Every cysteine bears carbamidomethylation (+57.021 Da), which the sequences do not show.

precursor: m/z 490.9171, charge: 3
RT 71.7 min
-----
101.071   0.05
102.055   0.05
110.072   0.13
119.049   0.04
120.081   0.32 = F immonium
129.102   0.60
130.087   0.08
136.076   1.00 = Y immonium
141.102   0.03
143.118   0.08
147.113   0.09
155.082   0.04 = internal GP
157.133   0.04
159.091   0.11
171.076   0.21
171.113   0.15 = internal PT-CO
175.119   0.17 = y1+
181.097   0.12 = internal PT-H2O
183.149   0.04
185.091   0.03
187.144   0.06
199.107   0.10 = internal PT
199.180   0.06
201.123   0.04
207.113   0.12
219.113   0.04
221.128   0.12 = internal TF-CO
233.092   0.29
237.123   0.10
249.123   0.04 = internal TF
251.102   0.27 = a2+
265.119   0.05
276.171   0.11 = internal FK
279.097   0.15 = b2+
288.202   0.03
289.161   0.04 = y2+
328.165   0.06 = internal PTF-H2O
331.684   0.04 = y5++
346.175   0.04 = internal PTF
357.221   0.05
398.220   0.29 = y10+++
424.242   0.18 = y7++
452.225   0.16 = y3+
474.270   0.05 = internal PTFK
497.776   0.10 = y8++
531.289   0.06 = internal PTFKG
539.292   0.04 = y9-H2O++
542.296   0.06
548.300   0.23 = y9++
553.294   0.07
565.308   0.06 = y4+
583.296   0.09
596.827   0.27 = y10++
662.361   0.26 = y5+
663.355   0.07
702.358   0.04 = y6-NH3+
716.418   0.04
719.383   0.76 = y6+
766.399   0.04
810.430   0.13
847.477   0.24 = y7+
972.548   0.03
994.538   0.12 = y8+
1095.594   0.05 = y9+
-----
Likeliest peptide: YDPTFKGPIYNR
ID confidence: 99%
Mods: none; Chemical formula: C69H99N17O19; Monoisotopic mass: 1469.7303 Da; Error: -0.6 ppm; Bond coverage: 10 of 11; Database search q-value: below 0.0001; Source protein: Choline transporter-like protein 2 (Slc44a2, Q8BY89); Precursor neutral mass: 1469.729 Da; Order not fixed by the main ion series: Y1-D2

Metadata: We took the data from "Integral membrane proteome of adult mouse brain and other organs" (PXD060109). organism=Mus musculus. Recorded for this sample: genotype: wild type; material: bladder; extract: integral membrane fraction (carbonate-extracted); time: adult. The peptides result from digestion with trypsin.